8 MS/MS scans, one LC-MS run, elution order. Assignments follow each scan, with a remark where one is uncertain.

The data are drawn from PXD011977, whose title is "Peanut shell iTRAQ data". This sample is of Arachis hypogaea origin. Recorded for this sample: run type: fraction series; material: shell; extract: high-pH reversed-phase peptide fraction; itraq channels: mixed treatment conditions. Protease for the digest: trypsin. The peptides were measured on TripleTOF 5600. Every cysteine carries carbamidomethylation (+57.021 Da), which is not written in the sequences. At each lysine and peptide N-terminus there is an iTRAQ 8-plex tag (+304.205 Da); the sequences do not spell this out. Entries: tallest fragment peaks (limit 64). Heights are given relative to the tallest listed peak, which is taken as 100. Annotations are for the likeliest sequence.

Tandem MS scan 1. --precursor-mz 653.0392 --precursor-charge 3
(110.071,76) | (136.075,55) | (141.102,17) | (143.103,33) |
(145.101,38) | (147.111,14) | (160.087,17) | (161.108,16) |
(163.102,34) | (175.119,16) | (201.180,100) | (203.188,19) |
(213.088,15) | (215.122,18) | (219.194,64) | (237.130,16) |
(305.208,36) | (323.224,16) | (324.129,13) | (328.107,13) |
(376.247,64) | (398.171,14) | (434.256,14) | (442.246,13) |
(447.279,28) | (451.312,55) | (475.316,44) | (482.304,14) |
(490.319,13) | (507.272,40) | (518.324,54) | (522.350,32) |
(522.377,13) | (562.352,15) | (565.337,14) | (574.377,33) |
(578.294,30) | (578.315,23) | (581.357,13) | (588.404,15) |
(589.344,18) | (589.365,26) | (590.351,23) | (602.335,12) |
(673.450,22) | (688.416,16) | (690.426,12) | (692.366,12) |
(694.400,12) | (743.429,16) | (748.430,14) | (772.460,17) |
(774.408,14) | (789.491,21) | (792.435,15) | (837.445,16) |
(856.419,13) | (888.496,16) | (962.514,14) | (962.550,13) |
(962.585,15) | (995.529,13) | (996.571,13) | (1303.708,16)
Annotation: no ion series assigned
Peptide call: unassigned

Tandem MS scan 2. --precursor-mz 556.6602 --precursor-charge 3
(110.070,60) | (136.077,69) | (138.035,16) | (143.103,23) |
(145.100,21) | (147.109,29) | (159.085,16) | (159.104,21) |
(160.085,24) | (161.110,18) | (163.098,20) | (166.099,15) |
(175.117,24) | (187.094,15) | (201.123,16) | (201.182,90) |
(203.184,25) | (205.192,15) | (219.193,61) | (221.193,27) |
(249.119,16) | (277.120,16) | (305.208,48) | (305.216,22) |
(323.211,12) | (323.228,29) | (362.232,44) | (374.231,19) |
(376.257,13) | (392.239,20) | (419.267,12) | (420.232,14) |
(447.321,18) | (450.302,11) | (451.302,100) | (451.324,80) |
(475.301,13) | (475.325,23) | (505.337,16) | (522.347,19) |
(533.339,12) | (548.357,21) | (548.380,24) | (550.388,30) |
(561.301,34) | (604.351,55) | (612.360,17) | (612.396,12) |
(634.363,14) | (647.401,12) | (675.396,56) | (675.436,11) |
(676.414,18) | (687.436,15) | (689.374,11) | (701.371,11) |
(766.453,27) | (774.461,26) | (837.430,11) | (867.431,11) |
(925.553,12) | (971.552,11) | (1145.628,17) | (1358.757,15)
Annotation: b1 (362.23) | a2 (447.32) | y1 (451.32) | b2 (475.33) | y2 (550.39) | b3 (604.35) | a4 (647.40) | b4 (675.40) | y4 (766.45) | b5 (774.46) | b7-H2O (971.55)
Peptide call: GLEAVQSEVK
Match probability: 95%
Other possibilities: none
Formula: C59[13C]14H126N18[15N]2O23
Monoisotopic mass: 1666.9715 Da
Protein: aminocyclopropanecarboxylate oxidase (Ahy_B07g088238, A0A444YDZ3)
Residues whose order the peaks leave open: S7-E8

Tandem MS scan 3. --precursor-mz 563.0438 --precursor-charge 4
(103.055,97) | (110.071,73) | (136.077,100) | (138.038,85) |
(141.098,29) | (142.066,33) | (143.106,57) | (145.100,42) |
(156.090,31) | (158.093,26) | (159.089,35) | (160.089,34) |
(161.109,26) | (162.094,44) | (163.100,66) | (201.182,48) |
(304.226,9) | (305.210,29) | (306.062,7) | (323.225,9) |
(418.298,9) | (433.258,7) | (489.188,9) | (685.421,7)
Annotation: no ion series assigned
Peptide call: no reliable match

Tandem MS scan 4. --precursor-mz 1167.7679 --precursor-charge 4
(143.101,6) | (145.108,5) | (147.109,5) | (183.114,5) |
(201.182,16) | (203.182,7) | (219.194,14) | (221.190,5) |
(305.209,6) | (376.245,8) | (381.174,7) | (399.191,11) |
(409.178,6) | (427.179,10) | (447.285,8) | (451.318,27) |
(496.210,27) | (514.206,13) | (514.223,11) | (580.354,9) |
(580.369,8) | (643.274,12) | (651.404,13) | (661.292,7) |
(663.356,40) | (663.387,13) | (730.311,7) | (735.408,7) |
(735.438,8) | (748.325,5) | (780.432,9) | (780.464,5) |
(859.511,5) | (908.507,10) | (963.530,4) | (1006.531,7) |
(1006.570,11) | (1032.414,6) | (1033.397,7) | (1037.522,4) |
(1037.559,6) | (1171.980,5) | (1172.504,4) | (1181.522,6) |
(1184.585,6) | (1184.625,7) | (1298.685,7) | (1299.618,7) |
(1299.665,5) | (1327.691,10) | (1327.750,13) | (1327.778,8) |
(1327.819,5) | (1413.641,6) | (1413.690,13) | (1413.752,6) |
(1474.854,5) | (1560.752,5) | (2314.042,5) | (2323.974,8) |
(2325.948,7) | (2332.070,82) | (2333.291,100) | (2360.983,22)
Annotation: no ion series assigned
Peptide call: no reliable match

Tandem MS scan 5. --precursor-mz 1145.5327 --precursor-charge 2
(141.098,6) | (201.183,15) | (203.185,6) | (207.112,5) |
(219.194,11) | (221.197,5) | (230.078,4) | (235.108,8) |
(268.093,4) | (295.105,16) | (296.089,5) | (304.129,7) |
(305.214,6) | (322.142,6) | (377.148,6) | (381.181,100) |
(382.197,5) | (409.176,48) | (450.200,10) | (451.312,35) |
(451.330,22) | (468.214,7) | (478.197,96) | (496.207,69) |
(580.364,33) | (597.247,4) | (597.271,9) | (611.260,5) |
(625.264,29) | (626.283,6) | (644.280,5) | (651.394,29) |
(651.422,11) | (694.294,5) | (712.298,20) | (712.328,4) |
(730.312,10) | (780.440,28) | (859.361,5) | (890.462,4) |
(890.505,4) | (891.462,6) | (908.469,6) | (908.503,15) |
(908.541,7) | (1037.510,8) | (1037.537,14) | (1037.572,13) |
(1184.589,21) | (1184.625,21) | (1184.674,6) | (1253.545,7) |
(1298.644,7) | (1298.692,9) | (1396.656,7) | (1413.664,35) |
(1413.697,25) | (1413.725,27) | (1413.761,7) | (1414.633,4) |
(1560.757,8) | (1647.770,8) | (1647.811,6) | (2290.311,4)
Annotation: no ion series assigned
Peptide call: no reliable match

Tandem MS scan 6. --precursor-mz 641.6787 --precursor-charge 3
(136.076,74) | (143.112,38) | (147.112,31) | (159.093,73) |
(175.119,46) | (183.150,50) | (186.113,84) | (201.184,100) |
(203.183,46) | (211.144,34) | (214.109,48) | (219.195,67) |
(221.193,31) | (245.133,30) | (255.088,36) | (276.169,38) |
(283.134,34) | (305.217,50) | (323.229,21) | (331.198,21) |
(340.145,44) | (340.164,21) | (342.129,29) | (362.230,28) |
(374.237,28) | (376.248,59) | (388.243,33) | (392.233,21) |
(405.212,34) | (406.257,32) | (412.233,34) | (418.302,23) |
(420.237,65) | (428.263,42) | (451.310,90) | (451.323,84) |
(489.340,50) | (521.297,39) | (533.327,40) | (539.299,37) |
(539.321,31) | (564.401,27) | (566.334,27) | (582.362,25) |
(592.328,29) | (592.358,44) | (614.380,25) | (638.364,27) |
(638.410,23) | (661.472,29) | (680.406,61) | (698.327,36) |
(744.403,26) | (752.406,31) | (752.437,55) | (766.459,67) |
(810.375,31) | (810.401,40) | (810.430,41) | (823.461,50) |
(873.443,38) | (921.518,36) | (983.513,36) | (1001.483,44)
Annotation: y1 (175.12) | b2-H2O (521.30) | b2 (539.32) | y7 (744.40) | b4 (752.44) | b5 (823.46) | y8 (873.44)
Peptide call: SFVNAVQEAVNEVGR
Match probability: 85%
Other possibilities: none of these 15%
Formula: C76[13C]7H135N24[15N]O27
Monoisotopic mass: 1922.0164 Da
Residues whose order the peaks leave open: S1-F2, V3-N4, V6-Q7, A9-G14

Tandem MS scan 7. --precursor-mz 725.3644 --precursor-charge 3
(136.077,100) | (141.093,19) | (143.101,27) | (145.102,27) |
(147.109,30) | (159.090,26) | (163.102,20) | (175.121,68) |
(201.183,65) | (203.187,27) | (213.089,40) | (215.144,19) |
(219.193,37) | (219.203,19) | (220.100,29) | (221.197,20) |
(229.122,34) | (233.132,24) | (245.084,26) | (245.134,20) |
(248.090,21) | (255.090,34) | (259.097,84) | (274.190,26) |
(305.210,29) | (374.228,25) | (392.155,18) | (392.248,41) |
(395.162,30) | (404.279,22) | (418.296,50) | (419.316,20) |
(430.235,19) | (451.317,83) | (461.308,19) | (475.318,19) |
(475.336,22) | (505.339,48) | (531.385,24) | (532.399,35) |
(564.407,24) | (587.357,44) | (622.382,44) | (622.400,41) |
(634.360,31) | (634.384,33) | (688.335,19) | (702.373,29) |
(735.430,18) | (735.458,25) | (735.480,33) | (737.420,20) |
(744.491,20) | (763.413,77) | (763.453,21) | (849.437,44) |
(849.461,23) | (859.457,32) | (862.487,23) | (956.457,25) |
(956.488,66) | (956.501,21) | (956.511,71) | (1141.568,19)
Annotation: no ion series assigned
Peptide call: none found

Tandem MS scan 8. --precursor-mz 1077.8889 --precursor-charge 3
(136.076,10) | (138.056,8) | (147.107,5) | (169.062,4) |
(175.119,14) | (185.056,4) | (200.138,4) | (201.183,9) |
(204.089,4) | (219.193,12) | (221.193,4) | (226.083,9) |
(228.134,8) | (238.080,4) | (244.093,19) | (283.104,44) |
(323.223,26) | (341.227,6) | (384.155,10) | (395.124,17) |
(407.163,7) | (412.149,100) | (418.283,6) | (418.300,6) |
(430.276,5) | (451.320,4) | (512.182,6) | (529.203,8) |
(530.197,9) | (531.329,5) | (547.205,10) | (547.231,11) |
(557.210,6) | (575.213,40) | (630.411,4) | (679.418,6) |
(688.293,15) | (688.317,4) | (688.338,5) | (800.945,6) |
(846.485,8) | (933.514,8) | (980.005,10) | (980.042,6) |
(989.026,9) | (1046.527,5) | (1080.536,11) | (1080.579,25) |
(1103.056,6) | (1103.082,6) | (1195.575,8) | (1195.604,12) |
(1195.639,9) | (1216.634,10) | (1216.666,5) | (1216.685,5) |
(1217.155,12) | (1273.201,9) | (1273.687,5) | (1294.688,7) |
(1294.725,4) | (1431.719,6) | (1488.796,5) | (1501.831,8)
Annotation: no ion series assigned
Peptide call: not identified